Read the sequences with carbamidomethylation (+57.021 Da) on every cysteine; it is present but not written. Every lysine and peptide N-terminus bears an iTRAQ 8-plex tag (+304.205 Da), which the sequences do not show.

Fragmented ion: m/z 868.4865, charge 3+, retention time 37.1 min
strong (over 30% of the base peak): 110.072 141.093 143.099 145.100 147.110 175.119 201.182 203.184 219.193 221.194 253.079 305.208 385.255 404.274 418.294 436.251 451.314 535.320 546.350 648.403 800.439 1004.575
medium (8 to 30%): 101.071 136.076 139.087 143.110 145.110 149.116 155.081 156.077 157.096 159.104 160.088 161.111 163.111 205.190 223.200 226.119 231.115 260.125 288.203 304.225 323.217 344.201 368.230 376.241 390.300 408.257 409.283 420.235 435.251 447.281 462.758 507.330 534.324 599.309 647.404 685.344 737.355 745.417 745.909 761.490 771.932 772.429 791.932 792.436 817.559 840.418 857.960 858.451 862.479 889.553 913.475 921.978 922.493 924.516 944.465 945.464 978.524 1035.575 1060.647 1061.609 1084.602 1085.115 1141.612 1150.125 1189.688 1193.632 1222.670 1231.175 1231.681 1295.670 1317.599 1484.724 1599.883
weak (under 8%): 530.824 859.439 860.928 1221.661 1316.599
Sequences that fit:
  MVIIQDGPQQENEKPLR [99%]
Mods: only the fixed ones
Molecular formula: C99[13C]14H191N31[15N]2O34S
Calculated monoisotopic mass: 2602.4362 Da
Intensity explained: 35%
Cleavages seen: 13 of 16
Interpreted peaks:
| m/z | ion |
|---|---|
| 101.071 | immonium Q |
| 175.119 | y_1 |
| 288.203 | y_2 |
| 368.230 | y_3-17 |
| 385.255 | y_3 |
| 408.257 | a_1 |
| 409.283 | y_4^2+ |
| 436.251 | b_1 |
| 507.330 | a_2 |
| 530.824 | y_6^2+ |
| 535.320 | b_2 |
| 648.403 | b_3 |
| 761.490 | b_4 |
| 771.932 | y_10^2+ |
| 772.429 | y_10^2+ iso1 |
| 791.932 | y_11-17^2+ |
| 792.436 | y_11-17^2+ iso1 |
| 800.439 | y_11^2+ |
| 817.559 | y_4 |
| 857.960 | y_12^2+ |
| 862.479 | precursor-18^3+ |
| 889.553 | b_5 |
| 913.475 | y_13-17^2+ |
| 921.978 | y_13^2+ |
| 978.524 | y_14^2+ |
| 1004.575 | b_6 |
| 1060.647 | y_6 |
| 1061.609 | b_7 |
| 1084.602 | y_16^2+ |
| 1141.612 | b_8-17 |
| 1150.125 | b_15-17^2+ |
| 1189.688 | y_7 |
| 1599.883 | y_11 |

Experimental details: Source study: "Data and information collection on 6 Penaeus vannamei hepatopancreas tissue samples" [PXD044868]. Sample origin: Penaeus vannamei. Proteolysis was carried out with trypsin. Spectra from Q Exactive HF.